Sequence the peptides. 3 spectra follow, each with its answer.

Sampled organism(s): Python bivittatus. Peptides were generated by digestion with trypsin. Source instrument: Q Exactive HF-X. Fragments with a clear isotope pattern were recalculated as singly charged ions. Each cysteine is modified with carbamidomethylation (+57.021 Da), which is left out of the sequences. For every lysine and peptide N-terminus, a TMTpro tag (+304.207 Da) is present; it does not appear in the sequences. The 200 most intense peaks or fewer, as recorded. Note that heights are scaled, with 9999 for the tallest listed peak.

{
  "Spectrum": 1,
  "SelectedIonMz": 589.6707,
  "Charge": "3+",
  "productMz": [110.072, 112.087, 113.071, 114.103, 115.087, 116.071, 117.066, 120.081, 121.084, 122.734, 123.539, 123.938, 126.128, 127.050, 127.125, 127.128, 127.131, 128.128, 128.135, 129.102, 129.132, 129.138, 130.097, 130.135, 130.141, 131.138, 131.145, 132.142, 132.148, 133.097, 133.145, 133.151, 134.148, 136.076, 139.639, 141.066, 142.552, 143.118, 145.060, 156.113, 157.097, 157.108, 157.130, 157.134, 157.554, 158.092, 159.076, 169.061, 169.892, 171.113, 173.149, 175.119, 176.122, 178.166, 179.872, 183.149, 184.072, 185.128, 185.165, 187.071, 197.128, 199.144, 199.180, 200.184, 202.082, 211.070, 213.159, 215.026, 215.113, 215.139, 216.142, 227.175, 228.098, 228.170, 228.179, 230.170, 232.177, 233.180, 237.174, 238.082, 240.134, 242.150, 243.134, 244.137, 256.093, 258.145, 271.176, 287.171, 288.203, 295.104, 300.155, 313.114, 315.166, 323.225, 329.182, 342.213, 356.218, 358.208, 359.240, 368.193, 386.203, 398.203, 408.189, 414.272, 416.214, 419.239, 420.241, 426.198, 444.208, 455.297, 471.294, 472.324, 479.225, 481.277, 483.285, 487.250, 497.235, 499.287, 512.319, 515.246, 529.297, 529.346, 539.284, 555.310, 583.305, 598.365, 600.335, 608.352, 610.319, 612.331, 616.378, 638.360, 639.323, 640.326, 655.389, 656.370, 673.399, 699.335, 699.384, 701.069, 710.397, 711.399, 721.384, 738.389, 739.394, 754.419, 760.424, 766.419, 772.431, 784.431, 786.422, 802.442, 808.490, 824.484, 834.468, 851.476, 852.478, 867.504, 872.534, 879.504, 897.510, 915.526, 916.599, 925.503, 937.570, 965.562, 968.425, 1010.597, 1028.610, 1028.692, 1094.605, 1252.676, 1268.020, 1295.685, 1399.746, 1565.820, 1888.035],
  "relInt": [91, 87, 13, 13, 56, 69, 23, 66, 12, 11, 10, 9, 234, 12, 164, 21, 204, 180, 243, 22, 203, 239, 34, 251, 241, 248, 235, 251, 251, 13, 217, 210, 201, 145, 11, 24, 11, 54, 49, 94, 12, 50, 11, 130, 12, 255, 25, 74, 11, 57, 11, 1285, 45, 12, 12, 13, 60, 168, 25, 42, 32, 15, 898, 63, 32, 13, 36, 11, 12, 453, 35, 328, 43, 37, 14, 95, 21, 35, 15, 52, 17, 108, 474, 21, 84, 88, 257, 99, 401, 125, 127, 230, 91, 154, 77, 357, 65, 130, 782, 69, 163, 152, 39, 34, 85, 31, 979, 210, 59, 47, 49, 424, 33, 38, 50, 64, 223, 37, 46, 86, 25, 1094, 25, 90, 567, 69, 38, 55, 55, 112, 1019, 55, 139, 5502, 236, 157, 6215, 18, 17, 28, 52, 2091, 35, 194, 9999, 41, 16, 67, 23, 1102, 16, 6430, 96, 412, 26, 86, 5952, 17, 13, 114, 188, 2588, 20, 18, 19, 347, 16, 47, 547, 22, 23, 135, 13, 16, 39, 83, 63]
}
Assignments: {"175.119": "y1", "288.203": "y2", "359.240": "y3", "472.324": "y4", "529.346": "y5", "616.378": "y6", "673.399": "y7", "802.442": "y8", "915.526": "y9", "1028.610": "y10", "420.241": "b1", "583.305": "b2", "640.326": "b3", "739.394": "b4", "852.478": "b5", "965.562": "b6", "1094.605": "b7", "1295.685": "b10", "157.108": "y1-H2O", "158.092": "y1-NH3", "271.176": "y2-NH3", "342.213": "y3-NH3", "455.297": "y4-NH3", "512.319": "y5-NH3", "598.365": "y6-H2O", "655.389": "y7-H2O", "656.370": "y7-NH3", "784.431": "y8-H2O", "897.510": "y9-H2O", "1010.597": "y10-H2O", "721.384": "b4-H2O", "834.468": "b5-H2O", "555.310": "a2", "612.331": "a3", "711.399": "a4", "824.484": "a5", "937.570": "a6", "117.066": "int. GS-CO", "127.050": "int. GS-H2O", "129.102": "int. GV-CO", "143.118": "int. GL-CO", "145.060": "int. GS", "157.097": "int. GV", "157.134": "int. LA-CO", "159.076": "int. EG-CO", "169.061": "int. EG-H2O", "171.113": "int. GL", "184.072": "int. GSG-H2O", "185.128": "int. LA", "185.165": "int. VL-CO", "187.071": "int. EG", "199.180": "int. LI-CO", "202.082": "int. GSG", "213.159": "int. VL", "215.139": "int. IE-CO", "227.175": "int. LI", "240.134": "int. SGL-H2O", "242.150": "int. GLA", "243.134": "int. IE", "258.145": "int. SGL", "300.155": "int. IEG", "315.166": "int. GSGL", "329.182": "int. SGLA", "356.218": "int. LIE", "112.087": "imm(R-NH3)", "136.076": "imm(Y)", "126.128": "reporter", "127.125": "reporter", "127.128": "reporter", "127.131": "reporter", "128.128": "reporter", "128.135": "reporter", "129.132": "reporter", "129.138": "reporter", "130.135": "reporter", "130.141": "reporter", "131.138": "reporter", "131.145": "reporter", "132.142": "reporter", "132.148": "reporter", "133.145": "reporter", "133.151": "reporter", "134.148": "reporter", "176.122": "y1 13C", "200.184": "int. LI-CO 13C", "216.142": "int. IE-CO 13C", "228.179": "int. LI 13C", "244.137": "int. IE 13C"}
Peptide call: DYGVLIEGSGLALR - firm, 99%
Molecular formula: C73[13C]7H132N18[15N]2O24 | Calculated monoisotopic mass: 1765.9899 Da | Precursor mass error: +0.2 ppm

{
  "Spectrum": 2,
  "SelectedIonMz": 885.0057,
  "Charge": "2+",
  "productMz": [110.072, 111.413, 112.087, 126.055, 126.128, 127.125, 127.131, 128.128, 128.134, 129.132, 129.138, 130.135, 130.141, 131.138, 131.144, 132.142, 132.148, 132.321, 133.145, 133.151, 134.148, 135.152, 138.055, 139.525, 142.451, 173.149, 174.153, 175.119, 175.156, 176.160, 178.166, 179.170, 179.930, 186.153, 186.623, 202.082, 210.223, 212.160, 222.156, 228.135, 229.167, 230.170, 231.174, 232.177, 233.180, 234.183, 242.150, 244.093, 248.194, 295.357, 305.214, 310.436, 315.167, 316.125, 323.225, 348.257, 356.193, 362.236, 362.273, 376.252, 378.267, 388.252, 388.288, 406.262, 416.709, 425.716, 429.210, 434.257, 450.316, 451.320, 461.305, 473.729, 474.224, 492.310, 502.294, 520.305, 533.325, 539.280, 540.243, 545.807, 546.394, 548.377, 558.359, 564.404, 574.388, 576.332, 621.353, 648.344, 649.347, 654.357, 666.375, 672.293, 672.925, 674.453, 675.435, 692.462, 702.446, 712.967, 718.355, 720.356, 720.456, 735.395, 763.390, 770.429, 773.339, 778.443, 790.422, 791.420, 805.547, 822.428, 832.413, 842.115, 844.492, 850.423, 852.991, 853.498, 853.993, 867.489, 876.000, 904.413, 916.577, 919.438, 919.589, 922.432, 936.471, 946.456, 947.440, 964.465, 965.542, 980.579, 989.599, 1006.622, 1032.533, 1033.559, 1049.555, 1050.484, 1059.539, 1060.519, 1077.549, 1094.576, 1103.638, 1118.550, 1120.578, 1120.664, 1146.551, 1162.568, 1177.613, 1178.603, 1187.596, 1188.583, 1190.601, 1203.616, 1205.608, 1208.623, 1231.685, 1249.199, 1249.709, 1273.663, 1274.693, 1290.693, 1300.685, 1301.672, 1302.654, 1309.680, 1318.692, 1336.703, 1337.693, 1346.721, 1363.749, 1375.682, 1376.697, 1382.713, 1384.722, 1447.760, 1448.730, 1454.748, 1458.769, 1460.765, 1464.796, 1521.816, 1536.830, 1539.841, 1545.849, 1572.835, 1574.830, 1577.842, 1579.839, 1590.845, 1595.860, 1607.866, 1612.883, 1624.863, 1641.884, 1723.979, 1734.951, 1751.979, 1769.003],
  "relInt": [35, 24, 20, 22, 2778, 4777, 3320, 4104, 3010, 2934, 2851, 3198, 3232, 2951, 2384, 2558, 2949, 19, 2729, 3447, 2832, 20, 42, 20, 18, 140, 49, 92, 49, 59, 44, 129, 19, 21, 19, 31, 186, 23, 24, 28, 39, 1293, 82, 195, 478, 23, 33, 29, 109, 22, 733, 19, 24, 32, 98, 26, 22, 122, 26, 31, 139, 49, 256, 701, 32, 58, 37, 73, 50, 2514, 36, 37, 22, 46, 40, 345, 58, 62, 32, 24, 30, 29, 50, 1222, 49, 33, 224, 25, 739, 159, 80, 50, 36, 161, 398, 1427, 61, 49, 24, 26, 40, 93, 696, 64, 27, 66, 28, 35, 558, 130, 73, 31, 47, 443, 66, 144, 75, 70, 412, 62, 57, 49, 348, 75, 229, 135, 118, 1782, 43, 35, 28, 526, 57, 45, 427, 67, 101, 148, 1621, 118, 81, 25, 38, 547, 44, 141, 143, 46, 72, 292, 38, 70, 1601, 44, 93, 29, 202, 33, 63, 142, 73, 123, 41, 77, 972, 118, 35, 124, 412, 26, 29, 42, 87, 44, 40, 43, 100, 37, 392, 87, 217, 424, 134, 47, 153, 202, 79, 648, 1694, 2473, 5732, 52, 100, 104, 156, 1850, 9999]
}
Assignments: {"451.320": "y1", "564.404": "y2", "692.462": "y3", "805.547": "y4", "919.589": "y5", "1006.622": "y6", "1120.664": "y7", "1249.709": "y8", "1363.749": "y9", "406.262": "b1", "520.305": "b2", "649.347": "b3", "763.390": "b4", "850.423": "b5", "964.465": "b6", "1077.549": "b7", "1205.608": "b8", "1318.692": "b9", "546.394": "y2-H2O", "674.453": "y3-H2O", "675.435": "y3-NH3", "989.599": "y6-NH3", "1103.638": "y7-NH3", "1231.685": "y8-H2O", "1346.721": "y9-NH3", "502.294": "b2-H2O", "832.413": "b5-H2O", "946.456": "b6-H2O", "947.440": "b6-NH3", "1059.539": "b7-H2O", "1060.519": "b7-NH3", "1187.596": "b8-H2O", "1188.583": "b8-NH3", "1300.685": "b9-H2O", "1301.672": "b9-NH3", "378.267": "a1", "492.310": "a2", "621.353": "a3", "735.395": "a4", "822.428": "a5", "936.471": "a6", "1049.555": "a7", "1177.613": "a8", "1290.693": "a9", "876.000": "precursor-H2O²⁺", "1769.003": "precursor", "315.167": "int. SNI", "316.125": "int. NSN", "356.193": "int. NIQ", "429.210": "int. NSNI", "305.214": "whole tag", "126.128": "reporter", "127.125": "reporter", "127.131": "reporter", "128.128": "reporter", "128.134": "reporter", "129.132": "reporter", "129.138": "reporter", "130.135": "reporter", "130.141": "reporter", "131.138": "reporter", "131.144": "reporter", "132.142": "reporter", "132.148": "reporter", "133.145": "reporter", "133.151": "reporter", "134.148": "reporter", "135.152": "reporter"}
Peptide call: TNENSNIQLK - firm, 99%
Molecular formula: C63[13C]14H131N17[15N]4O25 | Calculated monoisotopic mass: 1767.9976 Da | Precursor mass error: -0.4 ppm

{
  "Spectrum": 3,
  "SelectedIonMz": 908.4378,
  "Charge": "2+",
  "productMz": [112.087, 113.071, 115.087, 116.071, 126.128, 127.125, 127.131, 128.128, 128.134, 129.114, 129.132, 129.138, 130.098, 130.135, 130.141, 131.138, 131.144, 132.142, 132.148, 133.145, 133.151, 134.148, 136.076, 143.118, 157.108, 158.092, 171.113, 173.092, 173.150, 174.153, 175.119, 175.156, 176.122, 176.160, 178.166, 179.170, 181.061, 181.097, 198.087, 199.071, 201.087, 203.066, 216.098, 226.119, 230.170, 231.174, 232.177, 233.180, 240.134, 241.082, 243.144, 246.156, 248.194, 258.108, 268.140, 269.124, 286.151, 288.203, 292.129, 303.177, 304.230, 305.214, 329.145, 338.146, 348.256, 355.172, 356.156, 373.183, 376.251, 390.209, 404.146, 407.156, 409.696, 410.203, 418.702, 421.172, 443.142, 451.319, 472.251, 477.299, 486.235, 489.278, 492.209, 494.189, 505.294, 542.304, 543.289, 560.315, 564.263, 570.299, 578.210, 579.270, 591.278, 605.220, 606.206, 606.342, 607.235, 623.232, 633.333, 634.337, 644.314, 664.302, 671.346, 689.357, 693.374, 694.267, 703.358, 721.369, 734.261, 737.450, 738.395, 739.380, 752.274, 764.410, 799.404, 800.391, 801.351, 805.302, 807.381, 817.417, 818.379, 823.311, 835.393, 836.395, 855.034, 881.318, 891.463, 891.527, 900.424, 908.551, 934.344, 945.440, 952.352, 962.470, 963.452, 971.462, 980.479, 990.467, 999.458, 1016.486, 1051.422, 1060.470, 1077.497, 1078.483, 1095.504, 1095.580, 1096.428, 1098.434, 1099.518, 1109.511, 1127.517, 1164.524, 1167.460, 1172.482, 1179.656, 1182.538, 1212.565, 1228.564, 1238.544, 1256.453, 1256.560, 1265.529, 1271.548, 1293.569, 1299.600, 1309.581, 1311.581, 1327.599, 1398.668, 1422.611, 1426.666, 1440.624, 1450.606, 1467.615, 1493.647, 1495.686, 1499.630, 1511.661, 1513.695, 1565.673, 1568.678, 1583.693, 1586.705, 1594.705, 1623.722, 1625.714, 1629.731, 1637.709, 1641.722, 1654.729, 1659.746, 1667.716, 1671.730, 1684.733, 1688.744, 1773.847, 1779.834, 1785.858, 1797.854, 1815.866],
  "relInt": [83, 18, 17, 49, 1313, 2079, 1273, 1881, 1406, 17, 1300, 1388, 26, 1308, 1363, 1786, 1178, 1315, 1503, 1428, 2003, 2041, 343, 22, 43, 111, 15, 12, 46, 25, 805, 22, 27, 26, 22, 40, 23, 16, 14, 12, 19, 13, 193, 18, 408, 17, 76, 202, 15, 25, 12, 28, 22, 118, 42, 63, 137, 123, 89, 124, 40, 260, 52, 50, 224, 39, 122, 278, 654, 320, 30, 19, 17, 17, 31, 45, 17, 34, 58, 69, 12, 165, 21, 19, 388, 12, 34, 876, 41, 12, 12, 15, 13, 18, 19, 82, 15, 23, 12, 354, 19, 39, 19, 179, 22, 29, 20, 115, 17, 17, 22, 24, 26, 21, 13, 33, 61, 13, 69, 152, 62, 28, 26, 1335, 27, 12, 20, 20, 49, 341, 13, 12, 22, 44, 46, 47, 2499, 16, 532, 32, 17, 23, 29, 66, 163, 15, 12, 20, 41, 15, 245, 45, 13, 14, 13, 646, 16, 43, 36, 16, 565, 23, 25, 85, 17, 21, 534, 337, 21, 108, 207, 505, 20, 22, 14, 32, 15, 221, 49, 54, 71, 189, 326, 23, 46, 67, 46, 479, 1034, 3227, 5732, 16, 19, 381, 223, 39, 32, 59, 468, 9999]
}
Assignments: {"175.119": "y1", "303.177": "y2", "390.209": "y3", "489.278": "y4", "560.315": "y5", "689.357": "y6", "817.417": "y7", "980.479": "y8", "1095.504": "y9", "1182.538": "y10", "1311.581": "y11", "1440.624": "y12", "376.251": "b1", "505.294": "b2", "634.337": "b3", "721.369": "b4", "836.395": "b5", "999.458": "b6", "1127.517": "b7", "1256.560": "b8", "1327.599": "b9", "1426.666": "b10", "1513.695": "b11", "157.108": "y1-H2O", "158.092": "y1-NH3", "286.151": "y2-NH3", "373.183": "y3-NH3", "472.251": "y4-NH3", "542.304": "y5-H2O", "543.289": "y5-NH3", "671.346": "y6-H2O", "799.404": "y7-H2O", "800.391": "y7-NH3", "962.470": "y8-H2O", "963.452": "y8-NH3", "1077.497": "y9-H2O", "1078.483": "y9-NH3", "1164.524": "y10-H2O", "1293.569": "y11-H2O", "1422.611": "y12-H2O", "703.358": "b4-H2O", "818.379": "b5-H2O", "1109.511": "b7-H2O", "1238.544": "b8-H2O", "1309.581": "b9-H2O", "1495.686": "b11-H2O", "348.256": "a1", "477.299": "a2", "606.342": "a3", "693.374": "a4", "971.462": "a6", "1099.518": "a7", "1228.564": "a8", "1299.600": "a9", "1398.668": "a10", "1815.866": "precursor", "329.145": "int. QEA", "407.156": "int. DYQ", "421.172": "int. YQE", "492.209": "int. YQEA", "494.189": "int. SDYQ", "112.087": "imm(R-NH3)", "129.114": "imm(R)", "136.076": "imm(Y)", "305.214": "whole tag", "126.128": "reporter", "127.125": "reporter", "127.131": "reporter", "128.128": "reporter", "128.134": "reporter", "129.132": "reporter", "129.138": "reporter", "130.135": "reporter", "130.141": "reporter", "131.138": "reporter", "131.144": "reporter", "132.142": "reporter", "132.148": "reporter", "133.145": "reporter", "133.151": "reporter", "134.148": "reporter", "176.122": "y1 13C"}
Peptide call: AEESDYQEAVSQR - firm, 99%
Molecular formula: C69[13C]7H119N19[15N]2O30 | Calculated monoisotopic mass: 1814.8607 Da | Precursor mass error: +0.2 ppm